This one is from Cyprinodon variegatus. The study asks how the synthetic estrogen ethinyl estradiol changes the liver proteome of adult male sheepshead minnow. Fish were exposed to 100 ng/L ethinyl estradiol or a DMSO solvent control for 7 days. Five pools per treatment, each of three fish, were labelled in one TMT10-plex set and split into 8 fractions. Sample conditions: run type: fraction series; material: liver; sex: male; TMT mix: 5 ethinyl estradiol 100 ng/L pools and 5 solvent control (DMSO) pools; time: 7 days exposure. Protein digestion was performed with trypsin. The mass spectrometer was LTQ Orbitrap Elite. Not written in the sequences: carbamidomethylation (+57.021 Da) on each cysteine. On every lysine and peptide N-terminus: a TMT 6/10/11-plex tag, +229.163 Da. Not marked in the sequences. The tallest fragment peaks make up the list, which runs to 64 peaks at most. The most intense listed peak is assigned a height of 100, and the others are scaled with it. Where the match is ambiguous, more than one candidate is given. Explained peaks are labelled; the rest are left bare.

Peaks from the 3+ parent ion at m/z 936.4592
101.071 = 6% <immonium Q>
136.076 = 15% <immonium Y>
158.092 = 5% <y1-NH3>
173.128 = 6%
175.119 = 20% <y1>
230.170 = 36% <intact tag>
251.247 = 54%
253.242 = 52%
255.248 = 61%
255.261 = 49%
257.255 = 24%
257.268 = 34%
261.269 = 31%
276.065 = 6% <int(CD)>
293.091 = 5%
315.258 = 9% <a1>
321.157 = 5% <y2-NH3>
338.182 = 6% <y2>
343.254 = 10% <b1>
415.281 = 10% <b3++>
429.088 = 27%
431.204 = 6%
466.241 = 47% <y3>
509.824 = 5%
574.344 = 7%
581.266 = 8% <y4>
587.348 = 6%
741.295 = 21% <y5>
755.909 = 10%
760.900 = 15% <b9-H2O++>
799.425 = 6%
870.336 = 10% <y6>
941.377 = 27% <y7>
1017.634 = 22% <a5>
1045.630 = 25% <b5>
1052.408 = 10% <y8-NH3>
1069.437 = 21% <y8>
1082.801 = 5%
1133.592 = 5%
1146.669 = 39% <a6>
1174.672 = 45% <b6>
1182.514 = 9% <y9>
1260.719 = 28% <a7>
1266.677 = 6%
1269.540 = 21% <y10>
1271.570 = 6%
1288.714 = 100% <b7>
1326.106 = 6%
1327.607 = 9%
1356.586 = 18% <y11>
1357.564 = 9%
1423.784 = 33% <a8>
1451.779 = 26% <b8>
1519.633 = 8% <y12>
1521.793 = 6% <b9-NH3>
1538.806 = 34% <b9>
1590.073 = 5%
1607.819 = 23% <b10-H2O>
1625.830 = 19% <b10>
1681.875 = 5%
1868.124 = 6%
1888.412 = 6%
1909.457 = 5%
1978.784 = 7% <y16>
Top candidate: LKESEENYSSLQAECDQYR
Posterior probability: 0.99
Formula: C113[13C]8H189N29[15N]2O43S
Precursor error: +2.6 ppm
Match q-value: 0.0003
Observed mass: 2806.356 Da